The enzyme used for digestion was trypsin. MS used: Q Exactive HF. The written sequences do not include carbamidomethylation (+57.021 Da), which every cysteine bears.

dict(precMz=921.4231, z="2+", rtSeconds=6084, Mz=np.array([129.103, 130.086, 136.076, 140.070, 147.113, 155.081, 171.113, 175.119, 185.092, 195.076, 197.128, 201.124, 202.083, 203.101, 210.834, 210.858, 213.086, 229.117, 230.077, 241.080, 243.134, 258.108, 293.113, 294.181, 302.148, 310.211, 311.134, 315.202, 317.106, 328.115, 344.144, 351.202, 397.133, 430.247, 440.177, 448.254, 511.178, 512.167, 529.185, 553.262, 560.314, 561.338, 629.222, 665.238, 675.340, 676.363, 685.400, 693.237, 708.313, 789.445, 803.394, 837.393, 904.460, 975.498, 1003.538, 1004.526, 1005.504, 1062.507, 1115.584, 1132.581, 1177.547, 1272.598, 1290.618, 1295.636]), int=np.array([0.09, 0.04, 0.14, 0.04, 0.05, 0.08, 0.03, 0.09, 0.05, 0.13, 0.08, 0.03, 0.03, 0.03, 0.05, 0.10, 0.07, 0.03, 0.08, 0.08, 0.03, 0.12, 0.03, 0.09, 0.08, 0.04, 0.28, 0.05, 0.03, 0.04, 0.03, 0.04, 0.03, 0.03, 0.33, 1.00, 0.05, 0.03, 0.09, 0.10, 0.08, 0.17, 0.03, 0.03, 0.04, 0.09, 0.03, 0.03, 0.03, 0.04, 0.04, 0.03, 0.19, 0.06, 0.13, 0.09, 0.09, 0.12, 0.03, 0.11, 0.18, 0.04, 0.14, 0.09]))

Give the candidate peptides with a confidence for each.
{"ETDNSYEVDIDLPGFK": "confident, 99%"}

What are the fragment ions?
y1 = 147.113, y2 = 294.181, y3 = 351.202, y4 = 448.254, y5 = 561.338, y6 = 676.363, y7 = 789.445, y8 = 904.460, y9 = 1003.538, y10 = 1132.581, y11 = 1295.636, y1-H2O = 129.103, y1-NH3 = 130.086, y4-H2O = 430.247, b2-H2O = 213.086, b3-H2O = 328.115, b5-H2O = 529.185, b6-NH3 = 693.237, a2 = 203.101, PG internal = 155.081, EV-CO internal = 201.124, NS internal = 202.083, EV internal = 229.117, DN internal = 230.077, YE internal = 293.113, PGF internal = 302.148, DNS internal = 317.106, EVD internal = 344.144, imm Y = 136.076, y9 isotope = 1004.526